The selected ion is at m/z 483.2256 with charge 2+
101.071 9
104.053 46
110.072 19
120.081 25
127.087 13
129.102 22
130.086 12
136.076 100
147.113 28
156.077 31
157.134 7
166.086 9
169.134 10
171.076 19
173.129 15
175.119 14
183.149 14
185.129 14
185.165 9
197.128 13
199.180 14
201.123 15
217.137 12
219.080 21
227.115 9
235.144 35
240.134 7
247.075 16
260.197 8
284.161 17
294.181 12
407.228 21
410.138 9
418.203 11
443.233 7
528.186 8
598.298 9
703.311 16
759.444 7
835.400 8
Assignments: imm M 104.053 | imm F 120.081 | y(1)-H2O 129.102 | y(1)-NH3 130.086 | imm Y 136.076 | y(1) 147.113 | a(2) 235.144 | y(2) 294.181 | int MDY 410.138 | y(5) 703.311
Peptide: YVMDYFK
Confidence: 45%
Also possible: none found

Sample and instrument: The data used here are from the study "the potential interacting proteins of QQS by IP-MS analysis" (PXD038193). The sample derives from Arabidopsis thaliana. Anthers at flower stages 12-15 were collected; proteins were immunoprecipitated via the FLAG or GFP tag and analysed by LC-MS/MS on an LTQ instrument. Sample conditions: material: anthers; time: flower stage 12-15; genotype: wild type; extract: anti-FLAG immunoprecipitation. For digestion, trypsin was used. Mass spectrometer LTQ, fragmentation HCD.